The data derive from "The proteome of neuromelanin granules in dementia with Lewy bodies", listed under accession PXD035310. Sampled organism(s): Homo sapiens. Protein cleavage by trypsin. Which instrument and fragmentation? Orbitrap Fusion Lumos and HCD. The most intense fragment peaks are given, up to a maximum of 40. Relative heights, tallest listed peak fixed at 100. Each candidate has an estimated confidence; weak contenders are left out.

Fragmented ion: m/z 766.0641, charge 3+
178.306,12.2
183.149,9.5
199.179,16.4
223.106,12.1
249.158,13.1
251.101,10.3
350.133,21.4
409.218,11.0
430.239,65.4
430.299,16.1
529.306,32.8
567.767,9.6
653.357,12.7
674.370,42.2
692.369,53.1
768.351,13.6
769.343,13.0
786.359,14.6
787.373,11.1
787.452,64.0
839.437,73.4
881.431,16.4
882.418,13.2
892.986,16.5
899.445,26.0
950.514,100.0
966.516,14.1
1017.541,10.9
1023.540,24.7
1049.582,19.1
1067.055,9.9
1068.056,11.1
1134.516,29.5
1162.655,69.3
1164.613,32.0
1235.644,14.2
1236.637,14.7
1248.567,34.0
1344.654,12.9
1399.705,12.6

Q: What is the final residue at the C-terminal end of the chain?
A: Threonine, symbol T.

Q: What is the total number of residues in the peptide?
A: It contains 20 residues.

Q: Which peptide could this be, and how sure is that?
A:
  YSNFDVATHVPLIFYVPGRT (prob. 0.99)

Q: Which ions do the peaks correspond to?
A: y7 = 839.437; y10 = 1162.655; y4 = 430.239; y6 = 692.369; y5 = 529.306; b10 = 1134.516; y18^2 = 1023.540; y16^2 = 892.986; y17^2 = 966.516; b12 = 1344.654; a2 = 223.106; internal VATH = 409.218; b2 = 251.101; y19^2 = 1067.055; b10^2 = 567.767

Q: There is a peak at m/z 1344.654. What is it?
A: The ion b12 gives the peak at m/z 1344.654; it corresponds to the first 12 residues (YSNFDVATHVPL), charge 1+.